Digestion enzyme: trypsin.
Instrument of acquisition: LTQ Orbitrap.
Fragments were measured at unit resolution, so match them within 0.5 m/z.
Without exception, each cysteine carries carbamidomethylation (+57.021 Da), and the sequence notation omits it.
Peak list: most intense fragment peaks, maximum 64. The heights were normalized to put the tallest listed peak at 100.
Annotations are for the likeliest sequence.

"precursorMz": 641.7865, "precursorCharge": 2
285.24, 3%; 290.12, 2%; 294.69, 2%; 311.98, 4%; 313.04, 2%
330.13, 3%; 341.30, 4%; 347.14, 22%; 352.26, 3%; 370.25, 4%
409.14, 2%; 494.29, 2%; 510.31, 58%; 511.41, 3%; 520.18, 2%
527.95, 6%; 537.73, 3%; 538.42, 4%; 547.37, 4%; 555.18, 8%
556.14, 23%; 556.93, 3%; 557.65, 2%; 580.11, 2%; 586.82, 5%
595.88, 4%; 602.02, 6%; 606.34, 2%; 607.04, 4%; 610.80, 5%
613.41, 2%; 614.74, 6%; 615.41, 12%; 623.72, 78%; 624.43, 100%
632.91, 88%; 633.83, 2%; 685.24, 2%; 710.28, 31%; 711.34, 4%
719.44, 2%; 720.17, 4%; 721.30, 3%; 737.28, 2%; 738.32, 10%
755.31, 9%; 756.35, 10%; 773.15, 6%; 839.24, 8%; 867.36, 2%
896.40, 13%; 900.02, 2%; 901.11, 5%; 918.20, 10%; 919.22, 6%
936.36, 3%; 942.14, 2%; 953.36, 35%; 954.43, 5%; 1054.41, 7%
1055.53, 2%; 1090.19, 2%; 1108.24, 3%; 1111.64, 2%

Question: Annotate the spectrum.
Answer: parent-H2O++ (632.91), y(4) (510.31), y(9) (953.36), y(6) (710.28), b(7)-NH3 or y(11)++ (556.14), y(3) (347.14), y(8) (896.40), b(9)-NH3 (756.35), b(10)-H2O (918.20), b(9)-H2O (755.31), b(7)-H2O (555.18), y(7) (839.24), y(10) (1054.41), b(9) (773.15), y(9) 13C (954.43), b(4)-H2O (311.98), y(6) 13C (711.34), y(4) 13C (511.41), y(2) (290.12), y(10) 13C (1055.53)

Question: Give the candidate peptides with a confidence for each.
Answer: GNGTGGESIYGDR (near certain, 99%)